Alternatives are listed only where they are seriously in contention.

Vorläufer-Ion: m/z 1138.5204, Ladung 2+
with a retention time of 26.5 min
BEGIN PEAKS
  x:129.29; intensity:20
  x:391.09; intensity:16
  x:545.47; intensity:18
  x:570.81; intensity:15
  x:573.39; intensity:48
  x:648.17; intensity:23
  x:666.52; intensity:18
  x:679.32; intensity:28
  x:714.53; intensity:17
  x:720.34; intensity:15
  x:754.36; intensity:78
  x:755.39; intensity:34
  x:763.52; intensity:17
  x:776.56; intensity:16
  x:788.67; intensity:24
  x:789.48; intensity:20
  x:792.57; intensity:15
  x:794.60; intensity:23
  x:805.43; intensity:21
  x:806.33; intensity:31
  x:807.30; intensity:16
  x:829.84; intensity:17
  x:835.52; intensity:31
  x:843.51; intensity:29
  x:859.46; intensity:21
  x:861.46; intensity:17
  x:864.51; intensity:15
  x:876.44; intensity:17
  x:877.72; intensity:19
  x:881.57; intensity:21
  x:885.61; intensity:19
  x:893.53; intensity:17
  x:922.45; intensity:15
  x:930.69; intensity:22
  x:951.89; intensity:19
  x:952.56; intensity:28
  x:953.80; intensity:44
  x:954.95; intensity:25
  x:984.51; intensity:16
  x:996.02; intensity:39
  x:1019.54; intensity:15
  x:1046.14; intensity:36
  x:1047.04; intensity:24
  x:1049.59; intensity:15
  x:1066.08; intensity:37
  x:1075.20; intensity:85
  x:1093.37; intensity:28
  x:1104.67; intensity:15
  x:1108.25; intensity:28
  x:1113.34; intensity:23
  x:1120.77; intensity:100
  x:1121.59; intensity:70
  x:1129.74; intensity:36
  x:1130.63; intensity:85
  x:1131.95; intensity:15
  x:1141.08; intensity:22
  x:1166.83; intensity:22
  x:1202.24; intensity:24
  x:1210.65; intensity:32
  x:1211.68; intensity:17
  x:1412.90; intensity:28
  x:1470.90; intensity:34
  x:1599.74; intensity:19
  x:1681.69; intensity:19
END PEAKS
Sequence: GKTFEDEGTTEEASQAEYRK, probability 90%
Mods: none | Formula: C95H146N26O39 | Theoretical neutral mass: 2275.0240 Da | Precursor mass error: +1.0 ppm | Share of listed intensity explained: 21% | Cleavages seen: 8 of 19 | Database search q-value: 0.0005 | From protein: Trigger factor (tig, A9W5F4) | Neutral mass: 2275.026 Da
Labelled peaks:
666.52 y5
794.60 y6
881.57 y7
952.56 y8
1210.65 y10
1412.90 y12
1046.14 y18^2+
864.51 b8
806.33 b15^2+
1681.69 b16
129.29 y1-18
776.56 y6-18
545.47 b5-18
1049.59 b10-17
1129.74 precursor-18^2+
1211.68 y10 isotope

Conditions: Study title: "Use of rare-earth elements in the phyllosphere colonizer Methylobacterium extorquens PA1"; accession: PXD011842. The sample was taken from Methylorubrum extorquens PA1. Recorded for this sample: strain: PA1; material: bacterial cells. The sample was digested using trypsin. The fragmentation method was HCD, and the measurements were made on Orbitrap Fusion. Fragments were measured at unit resolution, so match them within 0.5 m/z.